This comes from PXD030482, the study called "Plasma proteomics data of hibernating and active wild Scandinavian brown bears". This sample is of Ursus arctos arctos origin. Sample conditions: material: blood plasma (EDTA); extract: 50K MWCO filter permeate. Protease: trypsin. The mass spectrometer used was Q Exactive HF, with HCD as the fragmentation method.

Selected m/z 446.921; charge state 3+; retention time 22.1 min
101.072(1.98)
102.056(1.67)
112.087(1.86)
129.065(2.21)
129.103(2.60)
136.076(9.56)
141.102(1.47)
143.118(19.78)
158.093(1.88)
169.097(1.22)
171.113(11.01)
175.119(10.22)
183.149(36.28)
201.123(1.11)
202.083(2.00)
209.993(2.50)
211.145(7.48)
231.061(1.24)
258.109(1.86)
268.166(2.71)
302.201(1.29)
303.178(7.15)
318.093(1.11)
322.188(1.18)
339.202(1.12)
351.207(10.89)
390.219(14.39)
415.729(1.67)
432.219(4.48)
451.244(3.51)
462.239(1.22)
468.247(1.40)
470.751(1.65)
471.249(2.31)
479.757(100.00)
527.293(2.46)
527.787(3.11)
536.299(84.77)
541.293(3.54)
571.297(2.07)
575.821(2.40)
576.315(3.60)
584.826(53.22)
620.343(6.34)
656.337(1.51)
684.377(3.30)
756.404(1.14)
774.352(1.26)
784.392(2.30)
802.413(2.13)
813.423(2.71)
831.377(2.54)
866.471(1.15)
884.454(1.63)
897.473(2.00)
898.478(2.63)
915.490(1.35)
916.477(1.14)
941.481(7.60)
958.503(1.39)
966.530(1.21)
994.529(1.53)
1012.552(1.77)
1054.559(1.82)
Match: VAPLGAELREGAR [almost certain]
Molecular formula: C57H99N19O18
Calculated monoisotopic mass: 1337.7415 Da
Explained intensity: 89%
Bond coverage: 10 of 12
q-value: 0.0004
Order taken from the database: L8-R9, G11-A12
Annotated peaks: y1 175.12, y3 303.18, y4 432.22, y6++ 351.21, y7++ 415.73, y8++ 451.24, y9 958.50, y9++ 479.76, y10++ 536.30, y11++ 584.83, y11+++ 390.22, y12++ 620.34, b2 171.11, b3 268.17, y1-NH3 158.09, y5-NH3 571.30, y6-NH3 684.38, y7-NH3 813.42, y8-NH3 884.45, y9-NH3 941.48, y9-H2O++ 470.75, y9-NH3++ 471.25, y10-NH3 1054.56, y10-H2O++ 527.29, y10-NH3++ 527.79, y11-H2O++ 575.82, y11-NH3++ 576.32, a2 143.12, internal GA-CO 101.07, internal GA 129.07, internal AP-CO 141.10, internal AP 169.10, internal PL-CO 183.15, internal PL 211.15, internal GAE 258.11, internal APLG 339.20, internal PLGAE 468.25, imm. E 102.06, imm. R-NH3 112.09